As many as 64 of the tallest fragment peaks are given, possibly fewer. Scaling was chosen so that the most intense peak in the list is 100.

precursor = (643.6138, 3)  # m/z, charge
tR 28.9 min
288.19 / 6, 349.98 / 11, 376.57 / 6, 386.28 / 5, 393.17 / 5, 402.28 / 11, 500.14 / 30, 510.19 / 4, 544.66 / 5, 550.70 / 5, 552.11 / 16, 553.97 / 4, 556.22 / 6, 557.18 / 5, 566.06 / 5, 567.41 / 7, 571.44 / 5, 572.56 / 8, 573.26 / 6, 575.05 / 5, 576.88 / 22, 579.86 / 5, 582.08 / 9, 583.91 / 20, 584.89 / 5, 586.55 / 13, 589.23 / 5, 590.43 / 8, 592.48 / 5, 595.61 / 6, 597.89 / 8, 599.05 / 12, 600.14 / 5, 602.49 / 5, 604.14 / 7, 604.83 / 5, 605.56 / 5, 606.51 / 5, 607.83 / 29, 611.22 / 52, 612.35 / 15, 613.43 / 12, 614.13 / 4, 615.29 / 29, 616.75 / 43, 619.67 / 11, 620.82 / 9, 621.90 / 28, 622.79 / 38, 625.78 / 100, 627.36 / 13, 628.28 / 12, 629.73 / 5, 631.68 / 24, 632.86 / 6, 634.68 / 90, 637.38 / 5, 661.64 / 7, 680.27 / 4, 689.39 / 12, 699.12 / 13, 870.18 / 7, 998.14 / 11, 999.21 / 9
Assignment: [TMT6plex]-TAPQASGC[Carbamidomethyl]DLM[Oxidation]C[Carbamidomethyl]C[Carbamidomethyl]GR
Certainty: 0.90
Mods: a TMT 6/10/11-plex tag on the N-terminus, carbamidomethylation on C8, oxidation on M11, carbamidomethylation on C12 and carbamidomethylation on C13; Elemental formula: C71[13C]4H126N23[15N]O27S4; Matched intensity: 8%; Bonds covered: 5 of 14; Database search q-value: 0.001; Protein: Protein Wnt-7a (WNT7A, O00755); Protein positions: 297-311
Peak annotations: 552.11: y4; 627.36: b4; 699.12: y5; 689.39: b11(2+); 402.28: b2; 572.56: y9(2+)

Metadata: This sample is of Homo sapiens origin. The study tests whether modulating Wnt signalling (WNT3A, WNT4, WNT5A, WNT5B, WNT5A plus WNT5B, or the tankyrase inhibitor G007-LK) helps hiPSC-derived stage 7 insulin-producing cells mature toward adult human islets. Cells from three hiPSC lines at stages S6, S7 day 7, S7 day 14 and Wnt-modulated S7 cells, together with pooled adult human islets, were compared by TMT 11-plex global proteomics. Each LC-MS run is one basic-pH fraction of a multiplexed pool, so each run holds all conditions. Experimental condition: run type: fraction series; material: hiPSC-derived pancreatic endocrine cells and adult pancreatic islets (mixed in TMT pool); extract: basic pH reversed-phase peptide fraction. Enzyme: trypsin. Note that the data were acquired on Orbitrap Fusion with CID fragmentation. Expect fragment mass errors of up to 0.5 m/z.